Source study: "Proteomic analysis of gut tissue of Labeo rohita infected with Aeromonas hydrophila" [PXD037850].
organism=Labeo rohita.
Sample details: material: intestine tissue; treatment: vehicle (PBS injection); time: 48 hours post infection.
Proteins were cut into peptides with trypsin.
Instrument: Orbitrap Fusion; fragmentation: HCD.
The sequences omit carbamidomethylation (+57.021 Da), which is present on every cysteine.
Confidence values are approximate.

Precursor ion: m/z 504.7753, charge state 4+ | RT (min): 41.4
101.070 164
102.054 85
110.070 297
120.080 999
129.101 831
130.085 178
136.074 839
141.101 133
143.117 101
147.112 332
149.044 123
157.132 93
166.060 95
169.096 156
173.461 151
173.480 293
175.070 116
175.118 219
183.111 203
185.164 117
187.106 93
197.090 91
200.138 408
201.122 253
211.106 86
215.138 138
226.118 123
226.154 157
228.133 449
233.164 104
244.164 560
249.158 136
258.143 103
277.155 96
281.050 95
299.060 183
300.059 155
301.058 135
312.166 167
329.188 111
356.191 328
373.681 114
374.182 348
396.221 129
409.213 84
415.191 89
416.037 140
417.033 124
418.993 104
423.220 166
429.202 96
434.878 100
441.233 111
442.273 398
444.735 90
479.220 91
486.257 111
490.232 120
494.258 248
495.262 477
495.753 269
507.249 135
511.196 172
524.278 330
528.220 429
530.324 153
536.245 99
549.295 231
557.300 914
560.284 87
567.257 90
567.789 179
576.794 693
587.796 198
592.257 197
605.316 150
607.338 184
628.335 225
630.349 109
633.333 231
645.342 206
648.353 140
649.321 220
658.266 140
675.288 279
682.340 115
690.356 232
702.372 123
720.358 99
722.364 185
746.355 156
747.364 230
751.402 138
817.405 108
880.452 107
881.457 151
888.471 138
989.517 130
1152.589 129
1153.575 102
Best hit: LNQPAINIYTDKDTGKPK [0.99]
Formula: C89H146N24O29; Precursor mass error: +1.7 ppm; Bond coverage: 11 of 17; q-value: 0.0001; Order taken from the database: L1-N2, P4-A5, D11-D13, T14-K16
Peak assignments:
* 101.070 = imm. Q
* 129.101 = y1-H2O
* 130.085 = y1-NH3
* 136.074 = imm. Y
* 147.112 = y1
* 200.138 = a2
* 211.106 = b2-NH3
* 226.154 = y2-H2O
* 228.133 = b2
* 244.164 = y2
* 356.191 = b3
* 396.221 = internal PAIN
* 444.735 = y8^2
* 486.257 = y9-H2O^2
* 495.262 = y9^2
* 507.249 = b5-NH3
* 524.278 = b5
* 530.324 = y5
* 567.789 = y10-H2O^2
* 576.794 = y10^2
* 633.333 = y11^2
* 690.356 = y12^2
* 751.402 = b7
* 888.471 = y8
* 989.517 = y9
* 1152.589 = y10